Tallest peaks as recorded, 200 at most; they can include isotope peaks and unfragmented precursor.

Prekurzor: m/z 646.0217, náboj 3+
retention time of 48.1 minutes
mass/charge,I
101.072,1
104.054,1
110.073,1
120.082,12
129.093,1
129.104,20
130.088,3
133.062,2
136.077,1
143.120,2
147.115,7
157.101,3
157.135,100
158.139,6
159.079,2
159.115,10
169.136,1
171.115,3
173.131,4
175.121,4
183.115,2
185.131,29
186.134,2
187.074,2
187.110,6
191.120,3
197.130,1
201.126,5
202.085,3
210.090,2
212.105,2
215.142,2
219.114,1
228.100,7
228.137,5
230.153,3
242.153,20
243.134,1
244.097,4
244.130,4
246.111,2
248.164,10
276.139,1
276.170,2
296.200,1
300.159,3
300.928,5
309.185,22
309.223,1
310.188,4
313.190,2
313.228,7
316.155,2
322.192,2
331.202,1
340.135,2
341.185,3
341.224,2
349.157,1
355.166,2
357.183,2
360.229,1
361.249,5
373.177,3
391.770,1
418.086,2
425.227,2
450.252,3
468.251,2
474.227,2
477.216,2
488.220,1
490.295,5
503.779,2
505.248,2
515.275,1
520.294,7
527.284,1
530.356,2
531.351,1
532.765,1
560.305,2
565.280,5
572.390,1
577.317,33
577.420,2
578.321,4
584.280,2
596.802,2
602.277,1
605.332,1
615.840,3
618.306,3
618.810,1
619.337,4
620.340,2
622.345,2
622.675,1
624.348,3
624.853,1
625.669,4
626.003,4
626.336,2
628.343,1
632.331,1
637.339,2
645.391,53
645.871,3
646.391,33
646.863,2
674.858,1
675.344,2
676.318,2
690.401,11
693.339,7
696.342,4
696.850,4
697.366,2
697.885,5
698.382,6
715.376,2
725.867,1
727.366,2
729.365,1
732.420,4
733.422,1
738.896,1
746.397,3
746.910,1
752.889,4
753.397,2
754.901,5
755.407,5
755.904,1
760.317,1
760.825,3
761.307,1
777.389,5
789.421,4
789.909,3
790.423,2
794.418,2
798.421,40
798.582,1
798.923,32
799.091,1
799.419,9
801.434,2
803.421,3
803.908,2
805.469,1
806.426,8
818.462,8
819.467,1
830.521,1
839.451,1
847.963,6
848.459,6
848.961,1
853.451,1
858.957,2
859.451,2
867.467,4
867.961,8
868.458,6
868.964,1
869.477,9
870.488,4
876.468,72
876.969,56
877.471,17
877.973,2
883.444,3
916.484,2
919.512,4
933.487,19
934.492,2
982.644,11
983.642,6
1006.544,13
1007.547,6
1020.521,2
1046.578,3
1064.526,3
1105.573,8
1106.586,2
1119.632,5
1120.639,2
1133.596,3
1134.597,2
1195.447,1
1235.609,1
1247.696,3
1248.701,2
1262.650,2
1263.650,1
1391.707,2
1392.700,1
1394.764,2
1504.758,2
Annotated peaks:
157.14: a2
876.47: y15++
876.97: y15++ isotope
798.42: y13++
798.92: y13++ isotope
185.13: b2
129.10: y1-H2O
242.15: b3
877.47: y15++ 2nd isotope
1006.54: y8
120.08: immonium F
159.12: int(VS-CO)
248.16: y2
799.42: y13++ 2nd isotope
869.48: y7
867.96: y15-NH3++
313.23: a4
147.12: y1
868.46: y15-NH3++ isotope
158.14: a2 isotope
848.46: y14++ isotope
847.96: y14++
698.38: y11++ isotope
187.11: int(VS)
1007.55: y8 isotope
490.30: y4
754.90: y12++
361.25: y3
755.41: y12++ isotope
697.89: y11++
1119.63: y9
732.42: y6
870.49: y7 isotope
867.47: y15-H2O++
619.34: y5
789.42: y13-H2O++
244.13: int(GVS)
157.10: int(GV)
789.91: y13-NH3++
171.12: int(IG)
624.35: y10++
130.09: y1-NH3
615.84: y10-NH3++
1247.70: y10
230.15: y2-H2O
202.09: int(SN)
746.40: y12-NH3++
1120.64: y9 isotope
341.22: b4
186.13: b2 isotope
715.38: b13-NH3++
143.12: int(IG-CO)
877.97: y15++ 3rd isotope
1394.76: y11
503.78: y8++
622.35: y16+++
1248.70: y10 isotope
620.34: y5 isotope
215.14: int(LT)
477.22: int(SNFQ)
276.14: int(FQ)
197.13: int(LT-H2O)
868.96: y15-NH3++ 2nd isotope
848.96: y14++ 2nd isotope
349.16: int(SNF)
755.90: y12++ 2nd isotope
110.07: immonium H
101.07: immonium Q
622.68: y16+++ isotope
624.85: y10++ isotope
839.45: y14-NH3++
733.42: y6 isotope
Ranked matches:
- AIGVSNFQIHHLEELTK 99%
Modifications: none
Explained intensity: 57%
Bonds covered: 16 of 16
Protein: Aldo/keto reductase (KII88_05020, A0AB35FZR9)
Species: Leuconostoc gelidum

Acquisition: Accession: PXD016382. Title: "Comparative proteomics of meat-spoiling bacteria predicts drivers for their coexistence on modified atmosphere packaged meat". Recorded for this sample: material: bacterial cells; medium: meat simulation medium; time: exponential growth phase. Proteins were subjected to digestion with trypsin. These are HCD spectra acquired on Q Exactive HF-X.